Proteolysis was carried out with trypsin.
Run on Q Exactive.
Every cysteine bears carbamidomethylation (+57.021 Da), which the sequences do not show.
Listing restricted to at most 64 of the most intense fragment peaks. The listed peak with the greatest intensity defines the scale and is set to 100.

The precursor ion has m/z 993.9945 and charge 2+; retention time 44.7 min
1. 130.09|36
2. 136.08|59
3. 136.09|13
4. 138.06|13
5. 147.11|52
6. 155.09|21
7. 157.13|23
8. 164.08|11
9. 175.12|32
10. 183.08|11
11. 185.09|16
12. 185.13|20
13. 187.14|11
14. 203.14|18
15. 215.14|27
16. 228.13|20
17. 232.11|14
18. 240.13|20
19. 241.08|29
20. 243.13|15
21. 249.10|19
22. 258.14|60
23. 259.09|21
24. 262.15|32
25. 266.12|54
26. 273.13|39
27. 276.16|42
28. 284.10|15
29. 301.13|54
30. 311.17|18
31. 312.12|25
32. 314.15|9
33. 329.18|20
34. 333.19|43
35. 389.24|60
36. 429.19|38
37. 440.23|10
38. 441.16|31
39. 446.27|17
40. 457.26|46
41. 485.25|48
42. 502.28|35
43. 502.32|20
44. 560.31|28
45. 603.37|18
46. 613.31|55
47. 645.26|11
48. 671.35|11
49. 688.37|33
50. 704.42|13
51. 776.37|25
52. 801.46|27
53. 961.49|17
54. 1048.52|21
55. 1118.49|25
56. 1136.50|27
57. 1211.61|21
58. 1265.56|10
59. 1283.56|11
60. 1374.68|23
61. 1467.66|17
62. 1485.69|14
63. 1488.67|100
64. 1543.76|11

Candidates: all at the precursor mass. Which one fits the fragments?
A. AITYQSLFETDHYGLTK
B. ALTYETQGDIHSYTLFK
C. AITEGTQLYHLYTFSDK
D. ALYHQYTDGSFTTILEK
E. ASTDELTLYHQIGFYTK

D, that is, ALYHQYTDGSFTTILEK. In terms of matched b and y ions, the counts are 2 for A, 2 for B, 2 for C, 14 for D and 1 for E.

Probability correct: 99%
Annotated peaks: 130.09: y1-NH3; 136.08: imm Y; 147.11: y1; 157.13: a2; 185.13: b2; 258.14: y2-H2O; 276.16: y2; 389.24: y3; 429.19: internal YHQ; 457.26: a4; 485.25: b4; 502.32: y4; 603.37: y5; 613.31: b5; 704.42: y6; 776.37: b6; 1118.49: b10-H2O; 1136.50: b10; 1211.61: y11; 1265.56: b11-H2O; 1283.56: b11; 1374.68: y12; 1467.66: b13-H2O